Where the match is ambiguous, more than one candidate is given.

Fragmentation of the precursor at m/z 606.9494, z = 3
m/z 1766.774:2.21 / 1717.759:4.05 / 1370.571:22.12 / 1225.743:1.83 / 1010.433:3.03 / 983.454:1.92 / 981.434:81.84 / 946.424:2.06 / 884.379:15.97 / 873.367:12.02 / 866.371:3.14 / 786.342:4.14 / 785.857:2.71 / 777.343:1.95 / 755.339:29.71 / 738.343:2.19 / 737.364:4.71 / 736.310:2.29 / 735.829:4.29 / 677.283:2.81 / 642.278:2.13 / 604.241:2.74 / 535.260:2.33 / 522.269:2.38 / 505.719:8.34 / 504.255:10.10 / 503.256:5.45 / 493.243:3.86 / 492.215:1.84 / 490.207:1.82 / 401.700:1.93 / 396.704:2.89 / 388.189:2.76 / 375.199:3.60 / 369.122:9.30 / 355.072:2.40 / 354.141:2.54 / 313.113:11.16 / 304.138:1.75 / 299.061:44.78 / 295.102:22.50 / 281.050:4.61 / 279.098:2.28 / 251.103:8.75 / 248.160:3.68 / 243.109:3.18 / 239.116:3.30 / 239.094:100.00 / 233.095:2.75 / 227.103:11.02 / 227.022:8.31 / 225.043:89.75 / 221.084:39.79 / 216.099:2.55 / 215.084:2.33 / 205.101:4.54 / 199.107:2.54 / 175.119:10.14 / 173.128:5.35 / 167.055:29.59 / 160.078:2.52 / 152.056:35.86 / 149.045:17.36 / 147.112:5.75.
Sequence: SPHTVTNTPEFDNMTK (secure, 99%)
Elemental formula: C77H119N21O28S
Error: +0.5 ppm
Share of listed intensity explained: 23%
Backbone bonds with an ion: 8 of 15
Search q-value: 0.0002
Stretches of unproven order: S1-V5, T6-N7, F11-D12, N13-M14
Identified fragments: 147.112 = y1, 248.160 = y2, 304.138 = b3-H2O, 493.243 = y4, 504.255 = b5-H2O, 522.269 = b5, 737.364 = b7, 755.339 = y6, 777.343 = b14-H2O^2, 786.342 = b14^2, 866.371 = y7-H2O, 884.379 = y7, 981.434 = y8

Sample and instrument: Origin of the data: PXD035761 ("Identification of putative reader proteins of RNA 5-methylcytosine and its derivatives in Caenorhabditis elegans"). In terms of species, the sample is from Caenorhabditis elegans. Sample conditions: material: whole worm lysate, RNA bait pulldown; time: gravid adult; medium: NGM plates with E. coli HB101. Peptides were produced with trypsin as the protease. Mass spectrometer used: Q Exactive. Charge deconvolution was applied to those fragments whose charge was readable.